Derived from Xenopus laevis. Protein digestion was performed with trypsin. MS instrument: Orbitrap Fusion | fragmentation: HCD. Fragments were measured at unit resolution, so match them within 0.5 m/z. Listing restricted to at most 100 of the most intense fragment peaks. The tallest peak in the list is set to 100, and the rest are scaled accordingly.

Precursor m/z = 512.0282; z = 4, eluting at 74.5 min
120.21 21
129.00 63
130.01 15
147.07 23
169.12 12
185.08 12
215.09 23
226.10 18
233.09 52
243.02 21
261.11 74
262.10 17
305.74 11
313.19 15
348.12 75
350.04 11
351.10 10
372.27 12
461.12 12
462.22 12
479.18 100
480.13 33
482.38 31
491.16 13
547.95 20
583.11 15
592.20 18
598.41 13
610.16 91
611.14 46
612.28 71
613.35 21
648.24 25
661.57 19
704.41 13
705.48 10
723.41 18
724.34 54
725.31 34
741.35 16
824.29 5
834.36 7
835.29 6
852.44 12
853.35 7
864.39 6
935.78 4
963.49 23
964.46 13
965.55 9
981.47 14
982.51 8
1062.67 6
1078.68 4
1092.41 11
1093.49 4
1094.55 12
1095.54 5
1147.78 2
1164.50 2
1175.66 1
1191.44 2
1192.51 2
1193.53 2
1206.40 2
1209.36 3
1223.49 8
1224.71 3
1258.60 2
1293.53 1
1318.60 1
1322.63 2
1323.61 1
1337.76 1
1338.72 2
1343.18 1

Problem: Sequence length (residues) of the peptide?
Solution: The peptide is 17 residues long.

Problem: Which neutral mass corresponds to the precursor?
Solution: Mass (neutral) 2044.084 Da, computed as (m/z − 1.00728) × 4.

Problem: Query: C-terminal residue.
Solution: The residue is lysine (K).

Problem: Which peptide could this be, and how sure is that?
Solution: FLVHNIKELEVLMMSNK (near certain)

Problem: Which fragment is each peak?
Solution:
147.07: y1 +K
348.12: y3 +SN
479.18: y4 +M
610.16: y5 +M
305.74: y5²⁺
723.41: y6 +L
1193.53: y10
661.57: y11²⁺ +K
724.34: b6
852.44: b7 +K
981.47: b8 +E
491.16: b8²⁺
1094.55: b9 +L
547.95: b9²⁺
1223.49: b10 +E
612.28: b10²⁺
1322.63: b11 +V
129.00: y1-H2O
461.12: y4-H2O
462.22: y4-NH3
592.20: y5-H2O
963.49: b8-H2O
482.38: b8-H2O²⁺
233.09: a2
243.02: b2-H2O or y2-H2O
261.11: y2 or b2
480.13: y4 13C
611.14: y5 13C
853.35: b7 13C
964.46: b8-H2O 13C
982.51: b8 13C
1095.54: b9 13C
1323.61: b11 13C

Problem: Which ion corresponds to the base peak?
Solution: The annotation at m/z 479.18 is y4, which stands for the last 4 residues (MSNK), charge 1+.

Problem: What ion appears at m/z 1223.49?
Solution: It is b10 at m/z 1223.49: the first 10 residues (FLVHNIKELE), charge 1+.

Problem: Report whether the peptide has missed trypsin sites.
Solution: 1: after K7.

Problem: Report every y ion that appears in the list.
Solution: y1, y3, y4, y5, y6, y10 and y11.